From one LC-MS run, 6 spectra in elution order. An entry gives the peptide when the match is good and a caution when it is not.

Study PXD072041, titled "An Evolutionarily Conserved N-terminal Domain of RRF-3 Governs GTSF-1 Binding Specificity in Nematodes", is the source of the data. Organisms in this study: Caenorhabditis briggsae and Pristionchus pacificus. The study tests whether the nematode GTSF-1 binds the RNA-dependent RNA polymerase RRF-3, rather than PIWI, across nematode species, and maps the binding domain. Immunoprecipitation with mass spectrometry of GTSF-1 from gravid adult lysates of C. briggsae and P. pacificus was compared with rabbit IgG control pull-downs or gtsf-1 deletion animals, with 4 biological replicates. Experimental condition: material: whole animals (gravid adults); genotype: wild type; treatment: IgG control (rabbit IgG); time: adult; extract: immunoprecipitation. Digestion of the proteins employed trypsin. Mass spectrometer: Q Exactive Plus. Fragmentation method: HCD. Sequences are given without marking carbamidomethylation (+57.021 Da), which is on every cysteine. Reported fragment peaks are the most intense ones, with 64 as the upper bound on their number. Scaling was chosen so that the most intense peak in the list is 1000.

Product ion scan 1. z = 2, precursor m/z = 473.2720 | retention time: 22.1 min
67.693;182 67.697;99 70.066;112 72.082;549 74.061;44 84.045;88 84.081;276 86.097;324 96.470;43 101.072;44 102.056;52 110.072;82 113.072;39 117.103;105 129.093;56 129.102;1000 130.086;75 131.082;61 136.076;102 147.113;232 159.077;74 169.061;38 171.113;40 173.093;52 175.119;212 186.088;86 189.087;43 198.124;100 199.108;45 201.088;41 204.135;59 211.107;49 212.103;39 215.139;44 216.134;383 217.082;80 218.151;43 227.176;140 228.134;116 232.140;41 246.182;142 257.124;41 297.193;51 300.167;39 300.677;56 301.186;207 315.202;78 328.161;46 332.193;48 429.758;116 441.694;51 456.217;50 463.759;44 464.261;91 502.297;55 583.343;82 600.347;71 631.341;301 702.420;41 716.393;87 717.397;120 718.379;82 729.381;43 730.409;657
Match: SKVEEVVR
Assignment confidence: 85%
Other contenders: something unlisted - 15%
Modified residues: none; Monoisotopic mass: 944.5291 Da; Matched intensity: 39%; Residues whose order the peaks leave open: E5-V7
Assignments:
mz,ion
72.082,Imm-V
84.045,Imm-E-18
84.081,Imm-K-17
102.056,Imm-E
175.119,y1
198.124,b2-18
199.108,b2-17
216.134,b2
297.193,b3-18
315.202,b3
429.758,y7^2+
464.261,p-18^2+
502.297,y4
631.341,y5
730.409,y6

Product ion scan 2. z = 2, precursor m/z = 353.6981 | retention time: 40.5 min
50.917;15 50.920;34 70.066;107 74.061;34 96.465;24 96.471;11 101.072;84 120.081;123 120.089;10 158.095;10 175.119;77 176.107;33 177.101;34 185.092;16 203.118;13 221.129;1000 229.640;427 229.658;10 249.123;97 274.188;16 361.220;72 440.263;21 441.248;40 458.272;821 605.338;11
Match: no reliable match

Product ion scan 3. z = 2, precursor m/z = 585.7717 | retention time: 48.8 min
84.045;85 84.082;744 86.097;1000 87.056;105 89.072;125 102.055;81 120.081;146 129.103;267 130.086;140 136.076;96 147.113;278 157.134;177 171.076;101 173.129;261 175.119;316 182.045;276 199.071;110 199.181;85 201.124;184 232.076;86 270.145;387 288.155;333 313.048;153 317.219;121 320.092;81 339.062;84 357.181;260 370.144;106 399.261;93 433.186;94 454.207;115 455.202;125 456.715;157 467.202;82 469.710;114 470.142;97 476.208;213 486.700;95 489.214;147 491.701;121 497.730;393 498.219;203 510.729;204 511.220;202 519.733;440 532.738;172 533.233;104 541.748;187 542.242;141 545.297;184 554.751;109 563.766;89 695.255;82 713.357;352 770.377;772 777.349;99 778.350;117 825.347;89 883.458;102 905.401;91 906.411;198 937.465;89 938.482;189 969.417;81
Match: no confident match

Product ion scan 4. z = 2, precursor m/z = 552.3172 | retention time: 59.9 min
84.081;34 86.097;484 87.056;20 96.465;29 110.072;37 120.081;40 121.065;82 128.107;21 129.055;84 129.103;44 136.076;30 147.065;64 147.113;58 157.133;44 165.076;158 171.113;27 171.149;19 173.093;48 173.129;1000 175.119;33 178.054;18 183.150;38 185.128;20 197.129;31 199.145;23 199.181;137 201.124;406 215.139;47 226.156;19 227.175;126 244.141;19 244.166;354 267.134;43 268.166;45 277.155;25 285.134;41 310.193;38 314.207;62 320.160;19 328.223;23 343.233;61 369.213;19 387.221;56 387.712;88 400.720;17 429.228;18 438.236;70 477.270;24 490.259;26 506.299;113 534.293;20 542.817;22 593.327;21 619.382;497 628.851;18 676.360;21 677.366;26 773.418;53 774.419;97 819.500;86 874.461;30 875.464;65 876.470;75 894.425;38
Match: no confident match
A peptide near this m/z would explain some peaks: LITPSVVSER/2 at m/z 550.82, with y1 175.119, b2 227.175, b3 328.223, y4 490.259, y6 676.360, y7 773.418, y8 874.461

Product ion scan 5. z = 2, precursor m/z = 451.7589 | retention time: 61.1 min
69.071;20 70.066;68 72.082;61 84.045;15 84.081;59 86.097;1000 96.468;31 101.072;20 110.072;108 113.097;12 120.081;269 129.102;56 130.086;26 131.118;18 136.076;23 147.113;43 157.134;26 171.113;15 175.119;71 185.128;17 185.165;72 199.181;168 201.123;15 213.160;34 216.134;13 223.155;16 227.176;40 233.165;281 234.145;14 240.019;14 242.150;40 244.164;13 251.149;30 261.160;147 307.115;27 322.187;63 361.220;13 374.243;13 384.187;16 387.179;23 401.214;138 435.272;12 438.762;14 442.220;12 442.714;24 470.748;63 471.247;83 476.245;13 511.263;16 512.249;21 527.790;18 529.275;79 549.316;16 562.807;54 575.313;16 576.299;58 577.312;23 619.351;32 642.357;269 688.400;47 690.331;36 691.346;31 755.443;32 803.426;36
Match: FLLQPER
Assignment confidence: 75%
Other contenders: something unlisted - 25%
Assignments:
mz,ion
70.066,Imm-P
84.045,Imm-E-18
86.097,Imm-L/I
101.072,Imm-Q
120.081,Imm-F
175.119,y1
199.181,internal-LL-28
227.176,internal-LL
233.165,a2
242.150,internal-LQ
261.160,b2
374.243,b3
384.187,y3-17
401.214,y3
511.263,y4-18
512.249,y4-17
529.275,y4
642.357,y5
755.443,y6

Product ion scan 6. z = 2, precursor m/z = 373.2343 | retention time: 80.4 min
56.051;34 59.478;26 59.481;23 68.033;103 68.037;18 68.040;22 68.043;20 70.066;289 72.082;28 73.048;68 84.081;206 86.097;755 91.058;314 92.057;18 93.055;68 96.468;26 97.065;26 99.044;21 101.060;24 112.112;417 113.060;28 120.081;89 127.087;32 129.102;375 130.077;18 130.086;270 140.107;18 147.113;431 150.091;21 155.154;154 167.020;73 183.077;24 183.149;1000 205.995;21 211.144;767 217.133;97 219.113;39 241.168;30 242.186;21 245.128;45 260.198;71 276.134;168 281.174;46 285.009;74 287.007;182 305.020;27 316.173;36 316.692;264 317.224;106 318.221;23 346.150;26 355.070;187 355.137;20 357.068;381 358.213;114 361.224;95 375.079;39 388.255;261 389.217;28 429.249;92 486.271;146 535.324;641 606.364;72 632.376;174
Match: unknown